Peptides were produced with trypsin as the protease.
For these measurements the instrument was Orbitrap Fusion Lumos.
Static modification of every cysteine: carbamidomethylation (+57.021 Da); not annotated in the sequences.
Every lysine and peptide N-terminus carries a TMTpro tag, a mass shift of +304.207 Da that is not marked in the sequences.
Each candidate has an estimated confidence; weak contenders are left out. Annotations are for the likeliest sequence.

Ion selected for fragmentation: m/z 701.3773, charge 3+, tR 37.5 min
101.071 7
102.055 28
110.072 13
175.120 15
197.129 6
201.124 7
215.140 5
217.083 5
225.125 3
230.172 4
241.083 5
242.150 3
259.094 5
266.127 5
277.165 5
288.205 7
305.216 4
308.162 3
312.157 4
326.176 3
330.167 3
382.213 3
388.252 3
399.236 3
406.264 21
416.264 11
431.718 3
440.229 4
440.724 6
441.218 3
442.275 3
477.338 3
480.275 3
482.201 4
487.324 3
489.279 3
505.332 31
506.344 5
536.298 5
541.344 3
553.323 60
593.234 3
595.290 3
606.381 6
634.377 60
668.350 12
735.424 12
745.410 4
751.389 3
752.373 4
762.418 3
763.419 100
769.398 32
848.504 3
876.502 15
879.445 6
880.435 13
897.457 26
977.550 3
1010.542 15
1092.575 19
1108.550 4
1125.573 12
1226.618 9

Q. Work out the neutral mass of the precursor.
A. 2101.110 Da, where the mass equals 3 times (m/z − 1.00728).

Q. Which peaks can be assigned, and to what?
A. 101.071 immonium Q, 102.055 immonium E, 110.072 immonium H, 175.120 y1, 197.129 internal-LT-18, 215.140 internal-LT, 217.083 internal-TD, 241.083 internal-EE-18, 242.150 internal-LQ, 259.094 internal-EE, 266.127 internal-HQ, 277.165 y4^2, 288.205 y2, 305.216 tag ion, 312.157 internal-LTD-18, 330.167 internal-LTD, 399.236 y3-17, 406.264 b1, 416.264 y3, 440.229 y7-18^2, 477.338 a2, 482.201 internal-QTDH, 487.324 b2-18, 505.332 b2, 536.298 y4-17, 553.323 y4, 606.381 a3, 634.377 b3, 668.350 y5, 735.424 a4, 745.410 b4-18, 751.389 y6-18, 752.373 y6-17, 763.419 b4, 769.398 y6, 848.504 a5, 876.502 b5, 879.445 y7-18, 880.435 y7-17, 897.457 y7, 977.550 b6, 1010.542 y8, 1092.575 b7, 1108.550 y9-17, 1125.573 y9, 1226.618 y10

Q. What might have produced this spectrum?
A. TVEELTDLQTDHQLR
Certainty: 99%

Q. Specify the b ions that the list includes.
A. b1, b2, b3, b4, b5, b6 and b7.

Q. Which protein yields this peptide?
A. Cilia- and flagella-associated protein 418 (Cfap418, Q3UJP5), residues 189 to 203.